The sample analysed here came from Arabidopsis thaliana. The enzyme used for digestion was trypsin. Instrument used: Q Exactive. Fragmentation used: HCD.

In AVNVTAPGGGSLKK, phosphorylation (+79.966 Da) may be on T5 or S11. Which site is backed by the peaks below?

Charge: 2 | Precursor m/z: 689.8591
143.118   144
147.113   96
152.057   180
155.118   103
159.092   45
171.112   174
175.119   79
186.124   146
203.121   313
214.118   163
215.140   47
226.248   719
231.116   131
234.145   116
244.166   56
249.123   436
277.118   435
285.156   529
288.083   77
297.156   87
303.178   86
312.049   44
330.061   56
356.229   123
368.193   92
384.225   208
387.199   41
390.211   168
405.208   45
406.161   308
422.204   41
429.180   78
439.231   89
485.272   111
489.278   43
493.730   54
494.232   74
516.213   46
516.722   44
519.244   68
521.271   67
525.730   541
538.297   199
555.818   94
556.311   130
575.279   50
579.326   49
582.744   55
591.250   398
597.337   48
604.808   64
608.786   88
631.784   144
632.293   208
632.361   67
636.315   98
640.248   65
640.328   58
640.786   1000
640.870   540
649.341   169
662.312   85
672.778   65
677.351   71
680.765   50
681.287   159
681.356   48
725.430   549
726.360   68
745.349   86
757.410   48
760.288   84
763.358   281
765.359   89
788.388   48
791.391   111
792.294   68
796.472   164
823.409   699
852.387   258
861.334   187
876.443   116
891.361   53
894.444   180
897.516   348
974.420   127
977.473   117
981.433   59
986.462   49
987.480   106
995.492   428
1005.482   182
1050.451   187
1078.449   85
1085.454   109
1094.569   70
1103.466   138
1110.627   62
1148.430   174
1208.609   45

There is a fit between b6 at 556.311, y8 at 823.409 and y9 at 894.444 and S11, and none between b6 at 556.311, y8 at 823.409 and y9 at 894.444 and T5. The site is S11, that is, AVNVTAPGGGS(ph)LKK.

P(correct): 99%
What each peak is: 823.409 y8, 725.430 y8-H3PO4, 640.870 p-H3PO4^2, 285.156 b3, 995.492 y10, 897.516 y10-H3PO4, 384.225 b4, 538.297 b6-H2O, 894.444 y9, 171.112 b2, 796.472 y9-H3PO4, 143.118 a2, 556.311 b6, 356.229 a4, 977.473 y10-H2O, 876.443 y9-H2O, 485.272 b5, 147.113 y1, 555.818 y12-H3PO4^2, 1094.569 y11, 726.360 y7, 604.808 y12^2, 1110.627 y12-H3PO4, 681.356 p-NH3^2, 1208.609 y12